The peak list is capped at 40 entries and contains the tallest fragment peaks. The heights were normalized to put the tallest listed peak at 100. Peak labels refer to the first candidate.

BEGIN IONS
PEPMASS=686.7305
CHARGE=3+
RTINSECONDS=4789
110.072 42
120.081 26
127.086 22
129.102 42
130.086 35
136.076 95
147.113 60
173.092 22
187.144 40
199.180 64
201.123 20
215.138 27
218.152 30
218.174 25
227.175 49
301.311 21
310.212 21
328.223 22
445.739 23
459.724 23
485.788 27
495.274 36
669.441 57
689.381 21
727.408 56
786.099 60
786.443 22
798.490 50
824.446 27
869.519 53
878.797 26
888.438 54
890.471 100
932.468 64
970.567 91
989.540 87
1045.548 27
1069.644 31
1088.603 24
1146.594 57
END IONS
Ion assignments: y1 147.113, y6 669.441, y7 798.490, y8 869.519, y9 970.567, y9^2 485.788, y10 1069.644, b6 727.408, b7 890.471, b7^2 445.739, b8 989.540, b8^2 495.274, b9 1088.603, y1-H2O 129.102, y1-NH3 130.086, int. TA 173.092, int. VT 201.123, immonium Y 136.076
Peptide: NTRLEIYVVTAEGLRPVK [highly likely, 90%]
Modifications: none
Chemical formula: C92H156N26O27
Bonds covered: 8 of 17
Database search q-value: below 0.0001
Protein match: DNA damage-binding protein 1 (Ddb1, Q3U1J4)
Residues: 36-53
Organism: Mus musculus
Precursor neutral mass: 2057.170 Da
Order not shown by the fragments: N1-I6, G13-V17

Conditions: Derived from Mus musculus. Sample details: strain: C57BL/10J; extract: SDS lysate, MED FASP LysC and trypsin digest. Digestion was done with trypsin. Note that the data were acquired on Q Exactive HF with HCD fragmentation.